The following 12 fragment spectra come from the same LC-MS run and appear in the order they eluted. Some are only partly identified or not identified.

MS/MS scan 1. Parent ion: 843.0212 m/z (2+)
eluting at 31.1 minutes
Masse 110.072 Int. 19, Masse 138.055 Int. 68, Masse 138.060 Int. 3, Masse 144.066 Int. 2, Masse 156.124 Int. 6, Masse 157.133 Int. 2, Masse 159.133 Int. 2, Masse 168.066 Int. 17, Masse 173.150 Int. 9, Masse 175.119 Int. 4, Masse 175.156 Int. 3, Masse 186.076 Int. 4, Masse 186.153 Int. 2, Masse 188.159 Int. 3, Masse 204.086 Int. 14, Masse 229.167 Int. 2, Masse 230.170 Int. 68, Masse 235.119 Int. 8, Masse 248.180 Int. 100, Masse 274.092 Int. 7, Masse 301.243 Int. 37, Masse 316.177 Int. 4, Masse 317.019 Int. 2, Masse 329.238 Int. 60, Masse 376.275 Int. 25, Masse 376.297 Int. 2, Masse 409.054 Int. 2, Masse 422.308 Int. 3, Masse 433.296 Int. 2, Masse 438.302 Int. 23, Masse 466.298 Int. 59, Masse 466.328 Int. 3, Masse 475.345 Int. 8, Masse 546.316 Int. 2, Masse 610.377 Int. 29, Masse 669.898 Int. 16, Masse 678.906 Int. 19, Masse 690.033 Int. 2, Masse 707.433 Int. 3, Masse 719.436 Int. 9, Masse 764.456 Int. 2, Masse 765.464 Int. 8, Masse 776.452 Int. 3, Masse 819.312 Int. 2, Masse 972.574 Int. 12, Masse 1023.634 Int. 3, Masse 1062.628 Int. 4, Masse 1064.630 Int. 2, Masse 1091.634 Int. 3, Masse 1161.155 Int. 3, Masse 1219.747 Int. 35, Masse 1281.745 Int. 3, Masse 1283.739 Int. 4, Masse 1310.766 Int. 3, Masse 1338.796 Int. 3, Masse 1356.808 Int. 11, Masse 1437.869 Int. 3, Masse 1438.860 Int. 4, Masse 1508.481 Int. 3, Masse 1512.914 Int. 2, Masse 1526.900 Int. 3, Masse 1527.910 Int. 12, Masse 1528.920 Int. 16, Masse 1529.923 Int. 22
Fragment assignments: nothing assigned
Assignment: unidentified

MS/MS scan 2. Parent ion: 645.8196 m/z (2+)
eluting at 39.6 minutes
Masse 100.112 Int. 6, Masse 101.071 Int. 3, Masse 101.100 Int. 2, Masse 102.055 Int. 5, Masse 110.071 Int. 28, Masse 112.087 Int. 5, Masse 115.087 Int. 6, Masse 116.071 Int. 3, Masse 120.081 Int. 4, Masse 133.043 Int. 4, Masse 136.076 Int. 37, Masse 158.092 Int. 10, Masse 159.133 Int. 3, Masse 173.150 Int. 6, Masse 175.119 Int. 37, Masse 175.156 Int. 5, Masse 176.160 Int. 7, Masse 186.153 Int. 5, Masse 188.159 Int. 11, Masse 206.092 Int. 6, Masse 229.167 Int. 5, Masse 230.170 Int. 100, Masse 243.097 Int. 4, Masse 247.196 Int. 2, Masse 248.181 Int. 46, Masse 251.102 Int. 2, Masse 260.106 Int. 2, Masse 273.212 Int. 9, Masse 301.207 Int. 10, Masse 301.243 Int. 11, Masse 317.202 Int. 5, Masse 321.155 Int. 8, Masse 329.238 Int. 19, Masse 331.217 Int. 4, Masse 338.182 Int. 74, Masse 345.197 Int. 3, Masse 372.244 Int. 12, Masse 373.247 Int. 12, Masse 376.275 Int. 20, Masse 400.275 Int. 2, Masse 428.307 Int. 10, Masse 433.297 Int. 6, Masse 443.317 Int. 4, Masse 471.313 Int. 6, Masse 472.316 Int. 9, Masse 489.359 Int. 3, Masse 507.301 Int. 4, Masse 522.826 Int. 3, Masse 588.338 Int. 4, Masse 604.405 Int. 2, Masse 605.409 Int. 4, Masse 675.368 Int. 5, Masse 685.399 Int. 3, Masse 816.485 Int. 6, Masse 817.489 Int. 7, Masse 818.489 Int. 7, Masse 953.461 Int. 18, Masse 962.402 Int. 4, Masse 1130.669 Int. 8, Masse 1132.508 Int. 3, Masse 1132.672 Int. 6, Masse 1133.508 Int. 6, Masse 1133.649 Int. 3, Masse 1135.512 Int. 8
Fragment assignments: 175.119 y1 +R; 338.182 y2 +Y; 962.402 y7; 329.238 b1 +(tmt)-V; 428.307 b2 +V; 588.338 b3 +C(cam); 675.368 b4 +S; 953.461 b6 +YD; 158.092 y1-NH3; 321.155 y2-NH3; 301.243 a1; 112.087 imm R-NH3; 133.043 imm C(cam); 136.076 imm Y; 230.170 tag ion
Assignment: (tmt)-VVC(cam)SYDYR - 85%
Elemental formula: C54[13C]4H88N13[15N]O17S
Theoretical neutral mass: 1289.6277 Da
Mass error: -2.4 ppm
Cleavages seen: 6 of 7

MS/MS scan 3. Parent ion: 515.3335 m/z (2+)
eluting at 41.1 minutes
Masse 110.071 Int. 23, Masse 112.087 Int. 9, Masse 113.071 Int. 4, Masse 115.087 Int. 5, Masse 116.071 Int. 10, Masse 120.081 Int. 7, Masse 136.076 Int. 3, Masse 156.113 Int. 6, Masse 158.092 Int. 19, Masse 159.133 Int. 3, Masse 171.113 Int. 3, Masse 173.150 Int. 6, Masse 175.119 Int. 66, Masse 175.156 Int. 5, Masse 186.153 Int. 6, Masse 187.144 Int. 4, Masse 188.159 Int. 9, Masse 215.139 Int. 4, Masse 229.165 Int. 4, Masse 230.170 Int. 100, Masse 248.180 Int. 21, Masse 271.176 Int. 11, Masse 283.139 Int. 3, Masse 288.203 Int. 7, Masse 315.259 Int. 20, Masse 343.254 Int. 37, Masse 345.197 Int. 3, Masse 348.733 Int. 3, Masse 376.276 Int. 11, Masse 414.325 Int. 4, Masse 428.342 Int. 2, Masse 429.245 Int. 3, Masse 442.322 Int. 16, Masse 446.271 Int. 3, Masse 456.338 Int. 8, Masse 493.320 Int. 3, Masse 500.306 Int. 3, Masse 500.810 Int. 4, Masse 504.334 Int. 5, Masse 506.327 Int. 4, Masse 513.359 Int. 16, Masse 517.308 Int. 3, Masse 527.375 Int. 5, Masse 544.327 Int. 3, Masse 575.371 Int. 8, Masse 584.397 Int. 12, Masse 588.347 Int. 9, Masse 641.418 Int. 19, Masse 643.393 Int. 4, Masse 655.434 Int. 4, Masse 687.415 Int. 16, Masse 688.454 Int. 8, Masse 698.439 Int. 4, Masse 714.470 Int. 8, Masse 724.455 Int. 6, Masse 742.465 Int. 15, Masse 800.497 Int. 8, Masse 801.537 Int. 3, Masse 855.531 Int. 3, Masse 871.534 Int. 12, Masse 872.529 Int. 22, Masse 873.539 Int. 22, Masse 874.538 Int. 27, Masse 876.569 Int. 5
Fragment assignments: 175.119 y1 +R; 288.203 y2 +L; 446.271 y4 +GT; 517.308 y5 +A; 588.347 y6 +A; 687.415 y7 +V; 343.254 b1 +(tmt)-L; 442.322 b2 +V; 513.359 b3 +A; 584.397 b4 +A; 641.418 b5 +G; 742.465 b6 +T; 158.092 y1-NH3; 271.176 y2-NH3; 429.245 y4-NH3; 724.455 b6-H2O; 315.259 a1; 414.325 a2; 714.470 a6; 506.327 parent-H2O++; 171.113 int VA; 187.144 int TL-CO; 215.139 int TL; 112.087 imm R-NH3; 230.170 tag ion
Assignment: (tmt)-LVAAGTLR - 95%
Elemental formula: C43[13C]4H85N12[15N]O12
Theoretical neutral mass: 1028.6545 Da
Mass error: -2.0 ppm
Cleavages seen: 7 of 7

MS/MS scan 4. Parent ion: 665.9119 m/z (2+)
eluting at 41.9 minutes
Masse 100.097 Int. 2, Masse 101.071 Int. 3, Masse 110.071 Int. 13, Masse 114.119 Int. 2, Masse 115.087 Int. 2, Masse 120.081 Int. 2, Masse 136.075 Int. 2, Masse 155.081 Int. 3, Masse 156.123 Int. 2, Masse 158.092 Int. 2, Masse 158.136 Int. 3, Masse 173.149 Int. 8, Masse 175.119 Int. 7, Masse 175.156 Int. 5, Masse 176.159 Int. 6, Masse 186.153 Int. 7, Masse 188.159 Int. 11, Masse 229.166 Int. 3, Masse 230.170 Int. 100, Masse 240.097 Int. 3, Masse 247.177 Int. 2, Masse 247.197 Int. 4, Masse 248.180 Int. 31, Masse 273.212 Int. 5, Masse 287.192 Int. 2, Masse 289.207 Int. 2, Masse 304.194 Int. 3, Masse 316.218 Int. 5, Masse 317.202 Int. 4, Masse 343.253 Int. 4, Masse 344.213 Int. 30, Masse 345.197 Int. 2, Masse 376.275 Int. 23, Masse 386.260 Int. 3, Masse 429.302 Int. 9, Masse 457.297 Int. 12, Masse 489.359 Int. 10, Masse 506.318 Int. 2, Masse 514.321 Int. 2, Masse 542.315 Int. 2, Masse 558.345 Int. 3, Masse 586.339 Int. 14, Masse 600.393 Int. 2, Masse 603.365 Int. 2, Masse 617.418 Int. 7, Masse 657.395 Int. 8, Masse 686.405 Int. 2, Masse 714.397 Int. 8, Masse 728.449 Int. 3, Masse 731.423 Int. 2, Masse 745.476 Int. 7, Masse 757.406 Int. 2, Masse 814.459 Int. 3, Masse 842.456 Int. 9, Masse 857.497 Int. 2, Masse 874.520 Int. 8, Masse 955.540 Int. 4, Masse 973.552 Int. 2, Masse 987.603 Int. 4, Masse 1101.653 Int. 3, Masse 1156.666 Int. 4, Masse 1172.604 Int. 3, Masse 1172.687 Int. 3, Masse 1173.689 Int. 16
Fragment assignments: 376.275 y1 +K(tmt); 489.359 y2 +L; 617.418 y3 +Q; 745.476 y4 +Q; 874.520 y5 +E; 987.603 y6 +I; 344.213 b1 +(tmt)-N; 457.297 b2 +I; 586.339 b3 +E; 714.397 b4 +Q; 842.456 b5 +Q; 955.540 b6 +L; 600.393 y3-NH3; 728.449 y4-NH3; 857.497 y5-NH3; 316.218 a1; 429.302 a2; 558.345 a3; 686.405 a4; 814.459 a5; 657.395 parent-NH3++; 101.071 imm Q; 230.170 tag ion
Assignment: (tmt)-NIEQQLK(tmt) - 90%
Elemental formula: C53[13C]8H105N13[15N]2O17
Theoretical neutral mass: 1329.8022 Da
Mass error: +5.3 ppm
Cleavages seen: 6 of 6

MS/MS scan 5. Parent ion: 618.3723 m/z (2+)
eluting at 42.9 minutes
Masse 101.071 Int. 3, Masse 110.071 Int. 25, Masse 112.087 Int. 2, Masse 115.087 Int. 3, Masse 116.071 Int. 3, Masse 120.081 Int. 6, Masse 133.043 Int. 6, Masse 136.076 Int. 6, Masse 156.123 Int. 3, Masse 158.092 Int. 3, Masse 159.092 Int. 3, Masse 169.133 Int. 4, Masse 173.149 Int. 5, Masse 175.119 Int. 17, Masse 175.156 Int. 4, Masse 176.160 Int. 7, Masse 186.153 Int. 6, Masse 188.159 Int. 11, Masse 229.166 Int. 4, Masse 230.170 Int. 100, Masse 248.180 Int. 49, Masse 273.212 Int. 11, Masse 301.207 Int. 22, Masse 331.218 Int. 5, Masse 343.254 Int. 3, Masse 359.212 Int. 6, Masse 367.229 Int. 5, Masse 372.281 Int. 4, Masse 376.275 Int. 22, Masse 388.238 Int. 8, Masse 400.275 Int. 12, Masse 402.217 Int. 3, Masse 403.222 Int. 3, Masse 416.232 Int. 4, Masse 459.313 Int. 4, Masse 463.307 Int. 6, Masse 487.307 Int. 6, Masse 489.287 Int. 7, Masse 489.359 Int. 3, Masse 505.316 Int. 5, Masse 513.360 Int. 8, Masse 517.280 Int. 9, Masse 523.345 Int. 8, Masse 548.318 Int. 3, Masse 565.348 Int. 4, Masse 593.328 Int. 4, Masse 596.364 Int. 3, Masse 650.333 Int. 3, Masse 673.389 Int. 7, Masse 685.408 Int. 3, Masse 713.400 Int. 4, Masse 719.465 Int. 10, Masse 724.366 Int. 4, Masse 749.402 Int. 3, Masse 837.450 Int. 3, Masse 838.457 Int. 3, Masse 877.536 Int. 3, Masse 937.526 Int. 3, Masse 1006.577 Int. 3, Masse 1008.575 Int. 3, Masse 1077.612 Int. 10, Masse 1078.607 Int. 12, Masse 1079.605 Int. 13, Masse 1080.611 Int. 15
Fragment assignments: 376.275 y1 +K(tmt); 523.345 y2 +F; 719.465 y4 +PV; 877.536 y6 +GT; 359.212 b1 +(tmt)-E; 416.232 b2 +G; 517.280 b3 +T; 713.400 b5 +PV; 331.218 a1; 388.238 a2; 489.287 a3; 685.408 a5; 120.081 imm F; 230.170 tag ion
Assignment: (tmt)-EGTPVFK(tmt) - 45%

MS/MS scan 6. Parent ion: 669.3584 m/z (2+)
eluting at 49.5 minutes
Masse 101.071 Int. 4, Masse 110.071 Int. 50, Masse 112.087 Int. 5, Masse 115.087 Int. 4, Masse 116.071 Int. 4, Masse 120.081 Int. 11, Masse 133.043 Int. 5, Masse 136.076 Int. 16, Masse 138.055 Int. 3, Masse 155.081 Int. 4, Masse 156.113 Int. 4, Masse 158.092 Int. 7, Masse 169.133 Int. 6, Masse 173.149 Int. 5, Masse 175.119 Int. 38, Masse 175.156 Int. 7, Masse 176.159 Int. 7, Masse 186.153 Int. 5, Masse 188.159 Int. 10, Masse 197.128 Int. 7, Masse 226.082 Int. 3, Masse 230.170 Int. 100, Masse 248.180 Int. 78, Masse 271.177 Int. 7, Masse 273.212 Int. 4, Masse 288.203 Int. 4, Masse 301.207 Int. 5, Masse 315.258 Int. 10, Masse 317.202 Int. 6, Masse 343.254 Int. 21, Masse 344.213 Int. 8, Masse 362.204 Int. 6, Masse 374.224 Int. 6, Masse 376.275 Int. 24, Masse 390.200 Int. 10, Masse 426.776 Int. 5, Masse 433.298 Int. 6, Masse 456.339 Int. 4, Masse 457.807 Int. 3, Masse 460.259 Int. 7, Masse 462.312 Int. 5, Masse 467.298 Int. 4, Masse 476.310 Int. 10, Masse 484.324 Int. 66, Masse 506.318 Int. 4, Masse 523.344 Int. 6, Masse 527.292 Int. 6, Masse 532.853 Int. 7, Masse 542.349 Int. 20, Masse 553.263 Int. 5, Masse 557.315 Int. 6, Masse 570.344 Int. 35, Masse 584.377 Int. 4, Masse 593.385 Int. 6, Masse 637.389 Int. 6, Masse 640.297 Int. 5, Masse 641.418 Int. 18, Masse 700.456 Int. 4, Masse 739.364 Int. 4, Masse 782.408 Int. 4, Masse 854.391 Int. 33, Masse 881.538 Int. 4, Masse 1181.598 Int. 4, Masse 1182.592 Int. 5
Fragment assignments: 175.119 y1 +R; 288.203 y2 +L; 484.324 y4 +PV; 390.200 b1 +(tmt)-C(cam); 553.263 b2 +Y; 640.297 b3 +S; 739.364 b4 +V; 854.391 b5 +D; 158.092 y1-NH3; 271.177 y2-NH3; 467.298 y4-NH3; 362.204 a1; 112.087 imm R-NH3; 133.043 imm C(cam); 136.076 imm Y; 230.170 tag ion
Assignment: (tmt)-C(cam)YSVDPVLR - 90%
Elemental formula: C56[13C]4H97N14[15N]O17S
Theoretical neutral mass: 1336.7012 Da
Mass error: +0.8 ppm
Cleavages seen: 7 of 8

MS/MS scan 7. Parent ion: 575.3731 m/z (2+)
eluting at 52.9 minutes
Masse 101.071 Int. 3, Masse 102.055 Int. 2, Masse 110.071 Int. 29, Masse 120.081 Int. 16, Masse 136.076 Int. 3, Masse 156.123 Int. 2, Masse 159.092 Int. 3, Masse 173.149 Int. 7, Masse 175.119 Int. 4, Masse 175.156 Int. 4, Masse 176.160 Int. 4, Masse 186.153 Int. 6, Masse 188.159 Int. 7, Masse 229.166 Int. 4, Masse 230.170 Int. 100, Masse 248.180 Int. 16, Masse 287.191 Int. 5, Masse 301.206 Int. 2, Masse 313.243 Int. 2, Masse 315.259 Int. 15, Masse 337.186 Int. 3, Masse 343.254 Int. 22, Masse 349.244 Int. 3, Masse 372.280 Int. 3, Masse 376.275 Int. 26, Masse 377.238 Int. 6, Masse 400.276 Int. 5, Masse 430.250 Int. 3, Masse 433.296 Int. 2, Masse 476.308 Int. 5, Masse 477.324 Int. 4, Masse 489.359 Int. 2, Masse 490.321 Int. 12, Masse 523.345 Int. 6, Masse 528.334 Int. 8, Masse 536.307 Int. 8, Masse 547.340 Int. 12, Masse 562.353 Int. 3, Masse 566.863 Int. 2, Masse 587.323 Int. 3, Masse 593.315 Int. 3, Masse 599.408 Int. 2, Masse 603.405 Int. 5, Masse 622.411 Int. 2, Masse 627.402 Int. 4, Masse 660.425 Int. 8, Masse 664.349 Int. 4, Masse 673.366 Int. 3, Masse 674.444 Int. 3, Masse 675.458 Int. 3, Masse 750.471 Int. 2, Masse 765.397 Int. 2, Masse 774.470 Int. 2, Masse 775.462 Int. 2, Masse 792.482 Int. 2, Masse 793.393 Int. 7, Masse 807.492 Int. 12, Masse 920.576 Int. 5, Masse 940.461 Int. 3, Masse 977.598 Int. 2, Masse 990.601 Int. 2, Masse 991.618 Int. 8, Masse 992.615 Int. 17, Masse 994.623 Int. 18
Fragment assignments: 376.275 y1 +K(tmt); 433.296 y2 +G; 490.321 y3 +G; 603.405 y4 +L; 287.191 b1 +(tmt)-G; 547.340 b3 +FI; 660.425 b4 +L; 774.470 b6 +GG; 566.863 parent-NH3++; 120.081 imm F; 230.170 tag ion
Assignment: (tmt)-GFILGGK(tmt) - 45%; else (tmt)-GIFLGGK(tmt) - 10%
The order of two neighbouring residues is in doubt.
Probably co-isolated: (tmt)-AEYAEFLHC(cam)K(tmt), charge 3, m/z 575.97; its peaks: 430.250 b2; 536.307 y2; 593.315 b3; 664.349 b4; 673.366 y3; 793.393 b5; 940.461 b6

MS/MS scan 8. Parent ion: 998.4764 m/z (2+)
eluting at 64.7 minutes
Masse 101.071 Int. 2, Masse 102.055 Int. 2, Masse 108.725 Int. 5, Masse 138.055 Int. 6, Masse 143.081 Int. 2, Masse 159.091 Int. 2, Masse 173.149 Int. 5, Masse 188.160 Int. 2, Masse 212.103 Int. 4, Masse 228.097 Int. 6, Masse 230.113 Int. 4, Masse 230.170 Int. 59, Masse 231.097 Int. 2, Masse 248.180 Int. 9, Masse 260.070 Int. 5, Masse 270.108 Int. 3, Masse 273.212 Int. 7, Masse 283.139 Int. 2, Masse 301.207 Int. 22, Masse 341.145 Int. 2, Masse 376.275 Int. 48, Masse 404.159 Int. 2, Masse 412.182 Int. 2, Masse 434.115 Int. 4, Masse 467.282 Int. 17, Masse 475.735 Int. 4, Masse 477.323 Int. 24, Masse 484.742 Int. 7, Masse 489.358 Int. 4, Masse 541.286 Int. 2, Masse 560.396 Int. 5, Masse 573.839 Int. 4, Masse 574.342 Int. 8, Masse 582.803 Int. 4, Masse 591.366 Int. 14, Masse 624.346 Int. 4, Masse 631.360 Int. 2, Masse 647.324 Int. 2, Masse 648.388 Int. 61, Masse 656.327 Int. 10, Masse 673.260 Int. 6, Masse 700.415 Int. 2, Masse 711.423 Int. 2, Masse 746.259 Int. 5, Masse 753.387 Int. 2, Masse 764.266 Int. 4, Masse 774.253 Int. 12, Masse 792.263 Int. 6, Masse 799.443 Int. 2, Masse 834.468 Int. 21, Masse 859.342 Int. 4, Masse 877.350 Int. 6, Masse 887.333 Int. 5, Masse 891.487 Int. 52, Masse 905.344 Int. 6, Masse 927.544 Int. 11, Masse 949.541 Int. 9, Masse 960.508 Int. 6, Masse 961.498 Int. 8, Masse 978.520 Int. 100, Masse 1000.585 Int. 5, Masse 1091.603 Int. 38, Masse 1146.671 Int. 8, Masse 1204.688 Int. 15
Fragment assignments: nothing assigned
Assignment: no confident match

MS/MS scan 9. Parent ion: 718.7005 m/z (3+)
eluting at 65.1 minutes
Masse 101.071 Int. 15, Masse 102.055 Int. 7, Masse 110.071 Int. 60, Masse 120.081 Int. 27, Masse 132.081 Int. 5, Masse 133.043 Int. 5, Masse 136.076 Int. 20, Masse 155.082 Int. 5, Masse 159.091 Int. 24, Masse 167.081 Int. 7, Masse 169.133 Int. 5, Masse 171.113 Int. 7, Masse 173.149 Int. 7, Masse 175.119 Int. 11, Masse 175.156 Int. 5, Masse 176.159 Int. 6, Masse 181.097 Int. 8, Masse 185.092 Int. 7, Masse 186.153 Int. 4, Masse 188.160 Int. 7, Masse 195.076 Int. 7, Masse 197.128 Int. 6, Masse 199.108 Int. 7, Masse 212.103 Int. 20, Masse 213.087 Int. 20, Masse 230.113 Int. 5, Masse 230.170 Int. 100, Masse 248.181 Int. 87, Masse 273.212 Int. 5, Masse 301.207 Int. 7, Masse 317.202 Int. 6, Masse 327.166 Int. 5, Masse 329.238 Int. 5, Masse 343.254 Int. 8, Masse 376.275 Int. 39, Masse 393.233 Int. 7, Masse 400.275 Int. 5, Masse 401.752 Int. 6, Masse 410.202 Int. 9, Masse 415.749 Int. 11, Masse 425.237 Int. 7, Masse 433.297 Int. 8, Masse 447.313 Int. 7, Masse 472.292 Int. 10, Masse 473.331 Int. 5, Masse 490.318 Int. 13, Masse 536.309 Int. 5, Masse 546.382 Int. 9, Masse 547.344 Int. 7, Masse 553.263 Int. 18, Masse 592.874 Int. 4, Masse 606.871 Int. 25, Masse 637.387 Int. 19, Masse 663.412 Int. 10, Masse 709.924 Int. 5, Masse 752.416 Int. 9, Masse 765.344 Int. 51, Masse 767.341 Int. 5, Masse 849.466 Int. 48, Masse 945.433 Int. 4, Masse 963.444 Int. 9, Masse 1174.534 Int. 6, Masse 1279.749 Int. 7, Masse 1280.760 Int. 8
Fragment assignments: 376.275 y1 +K(tmt); 490.318 y2 +N; 637.387 y3 +F; 752.416 y4 +D; 849.466 y5 +P; 425.237 y5++; 393.233 b1 +(tmt)-Y; 553.263 b2 +C(cam); 765.344 b4 +PD; 963.444 b6 +PT; 945.433 b6-H2O; 1174.534 b8-H2O; 327.166 int PTQ; 101.071 imm Q; 120.081 imm F; 133.043 imm C(cam); 136.076 imm Y; 230.170 tag ion
Assignment: (tmt)-YC(cam)PDPTQTIPDFNK(tmt) - 99%
Elemental formula: C91[13C]8H150N20[15N]2O29S
Theoretical neutral mass: 2153.0869 Da
Mass error: -3.3 ppm
Cleavages seen: 9 of 13

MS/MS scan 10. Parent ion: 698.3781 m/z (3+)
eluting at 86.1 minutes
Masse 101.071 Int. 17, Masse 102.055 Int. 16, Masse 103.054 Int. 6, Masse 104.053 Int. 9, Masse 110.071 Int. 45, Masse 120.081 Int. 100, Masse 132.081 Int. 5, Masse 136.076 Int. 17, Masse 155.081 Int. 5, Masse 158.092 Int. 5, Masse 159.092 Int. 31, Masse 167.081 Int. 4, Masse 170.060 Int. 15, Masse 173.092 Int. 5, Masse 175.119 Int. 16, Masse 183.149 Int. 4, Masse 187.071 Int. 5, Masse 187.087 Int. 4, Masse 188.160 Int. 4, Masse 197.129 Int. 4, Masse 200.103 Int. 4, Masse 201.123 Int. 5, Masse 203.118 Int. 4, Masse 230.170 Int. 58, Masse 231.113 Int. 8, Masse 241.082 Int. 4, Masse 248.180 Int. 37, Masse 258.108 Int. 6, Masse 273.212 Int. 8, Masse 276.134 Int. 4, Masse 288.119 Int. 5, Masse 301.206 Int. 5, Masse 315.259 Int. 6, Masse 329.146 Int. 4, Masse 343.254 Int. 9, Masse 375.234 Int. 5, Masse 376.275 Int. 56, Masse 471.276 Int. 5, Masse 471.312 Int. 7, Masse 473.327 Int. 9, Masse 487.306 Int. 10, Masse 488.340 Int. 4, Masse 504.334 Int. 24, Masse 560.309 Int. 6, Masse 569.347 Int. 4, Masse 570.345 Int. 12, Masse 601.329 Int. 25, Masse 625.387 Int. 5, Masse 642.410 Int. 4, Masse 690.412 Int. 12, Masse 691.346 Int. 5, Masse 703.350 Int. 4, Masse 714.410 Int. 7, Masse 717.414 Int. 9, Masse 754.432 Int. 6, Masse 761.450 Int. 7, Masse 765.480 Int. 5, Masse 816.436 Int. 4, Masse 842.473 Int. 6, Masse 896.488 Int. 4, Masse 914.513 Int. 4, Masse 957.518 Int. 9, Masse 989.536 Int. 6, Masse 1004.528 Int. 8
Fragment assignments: nothing assigned
Assignment: no peptide assigned

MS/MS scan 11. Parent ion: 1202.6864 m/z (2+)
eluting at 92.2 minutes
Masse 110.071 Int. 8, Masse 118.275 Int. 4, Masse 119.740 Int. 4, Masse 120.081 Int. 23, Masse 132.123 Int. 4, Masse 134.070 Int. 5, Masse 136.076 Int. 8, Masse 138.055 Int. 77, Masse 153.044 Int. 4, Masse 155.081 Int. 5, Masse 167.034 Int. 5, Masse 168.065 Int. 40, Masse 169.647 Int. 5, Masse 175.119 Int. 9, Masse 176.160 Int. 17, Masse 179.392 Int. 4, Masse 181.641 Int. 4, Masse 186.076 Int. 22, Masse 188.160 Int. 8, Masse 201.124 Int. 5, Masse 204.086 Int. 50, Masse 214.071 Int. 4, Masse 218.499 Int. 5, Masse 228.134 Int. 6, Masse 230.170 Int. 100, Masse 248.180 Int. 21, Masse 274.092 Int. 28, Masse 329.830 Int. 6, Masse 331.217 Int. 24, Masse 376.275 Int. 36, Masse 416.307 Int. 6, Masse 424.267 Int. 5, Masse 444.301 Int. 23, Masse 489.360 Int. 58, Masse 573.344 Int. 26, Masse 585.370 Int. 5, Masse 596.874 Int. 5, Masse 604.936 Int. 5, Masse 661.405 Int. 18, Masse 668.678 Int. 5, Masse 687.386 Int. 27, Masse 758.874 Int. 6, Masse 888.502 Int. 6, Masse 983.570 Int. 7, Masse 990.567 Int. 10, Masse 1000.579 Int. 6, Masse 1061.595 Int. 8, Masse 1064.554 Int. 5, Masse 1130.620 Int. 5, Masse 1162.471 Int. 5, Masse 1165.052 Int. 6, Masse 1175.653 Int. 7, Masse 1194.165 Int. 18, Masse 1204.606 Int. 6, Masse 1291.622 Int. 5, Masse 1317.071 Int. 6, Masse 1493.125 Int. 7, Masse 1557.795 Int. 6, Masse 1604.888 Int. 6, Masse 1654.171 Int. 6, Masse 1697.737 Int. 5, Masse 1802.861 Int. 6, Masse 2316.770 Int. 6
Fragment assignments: 376.275 y1 +K(tmt); 489.360 y2 +L; 661.405 y4 +GD; 990.567 y7 +SLE; 1061.595 y8 +A; 1604.888 y13; 331.217 b1 +(tmt)-T; 444.301 b2 +I; 573.344 b3 +E; 687.386 b4 +N; 1000.579 b7 +LSI; 416.307 a2; 1194.165 parent-NH3++; 230.170 tag ion
Assignment: (tmt)-TIENLSIETLASLEGDLK(tmt) - 98%
Elemental formula: C100[13C]8H184N22[15N]2O36
Theoretical neutral mass: 2403.3514 Da
Mass error: +2.8 ppm
Cleavages seen: 11 of 17

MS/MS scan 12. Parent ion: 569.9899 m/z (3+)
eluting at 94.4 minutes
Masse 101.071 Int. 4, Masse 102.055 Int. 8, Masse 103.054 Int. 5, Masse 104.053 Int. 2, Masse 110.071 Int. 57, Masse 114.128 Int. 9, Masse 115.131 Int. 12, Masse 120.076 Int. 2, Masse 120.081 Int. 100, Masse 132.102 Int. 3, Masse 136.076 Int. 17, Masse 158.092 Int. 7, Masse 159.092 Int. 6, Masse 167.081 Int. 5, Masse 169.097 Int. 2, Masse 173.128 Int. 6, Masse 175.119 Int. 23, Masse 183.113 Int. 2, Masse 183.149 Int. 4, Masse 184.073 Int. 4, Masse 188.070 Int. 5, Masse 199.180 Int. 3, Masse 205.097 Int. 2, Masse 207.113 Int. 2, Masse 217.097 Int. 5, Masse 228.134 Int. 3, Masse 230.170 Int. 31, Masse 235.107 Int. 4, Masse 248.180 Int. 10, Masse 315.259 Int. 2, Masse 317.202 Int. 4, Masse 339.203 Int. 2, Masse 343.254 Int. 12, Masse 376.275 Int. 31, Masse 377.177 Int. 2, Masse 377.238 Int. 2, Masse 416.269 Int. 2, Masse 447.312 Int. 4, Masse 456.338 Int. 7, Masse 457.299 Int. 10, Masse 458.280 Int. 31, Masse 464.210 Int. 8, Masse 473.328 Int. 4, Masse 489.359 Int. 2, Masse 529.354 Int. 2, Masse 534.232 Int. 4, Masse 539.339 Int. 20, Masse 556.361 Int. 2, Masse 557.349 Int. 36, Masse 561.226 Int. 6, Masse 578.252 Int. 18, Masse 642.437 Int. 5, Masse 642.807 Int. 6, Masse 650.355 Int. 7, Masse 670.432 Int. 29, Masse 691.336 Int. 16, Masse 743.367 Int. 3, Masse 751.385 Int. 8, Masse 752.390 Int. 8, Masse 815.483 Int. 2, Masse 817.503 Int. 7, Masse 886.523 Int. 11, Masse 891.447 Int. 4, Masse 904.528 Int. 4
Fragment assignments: 175.119 y1 +R; 377.177 y3 +SD; 464.210 y4 +S; 578.252 y5 +N; 691.336 y6 +L; 891.447 y8 +SL; 343.254 b1 +(tmt)-L; 458.280 b2 +D; 557.349 b3 +V; 670.432 b4 +I; 817.503 b5 +F; 904.528 b6 +S; 158.092 y1-NH3; 561.226 y5-NH3; 539.339 b3-H2O; 886.523 b6-H2O; 315.259 a1; 529.354 a3; 642.437 a4; 207.113 int FS-CO; 217.097 int FS-H2O; 228.134 int LN; 235.107 int FS; 120.081 imm F; 230.170 tag ion
Assignment: (tmt)-LDVIFSLLNSSDR - 99%
Elemental formula: C73[13C]4H127N18[15N]O24
Theoretical neutral mass: 1706.9406 Da
Mass error: +4.3 ppm
Cleavages seen: 11 of 12

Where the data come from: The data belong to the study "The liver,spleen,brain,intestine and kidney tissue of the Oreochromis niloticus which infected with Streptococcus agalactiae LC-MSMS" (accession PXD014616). Species: Oreochromis niloticus niloticus. Recorded for this sample: fraction: 10. The peptides result from digestion with trypsin. Instrument: Q Exactive, HCD.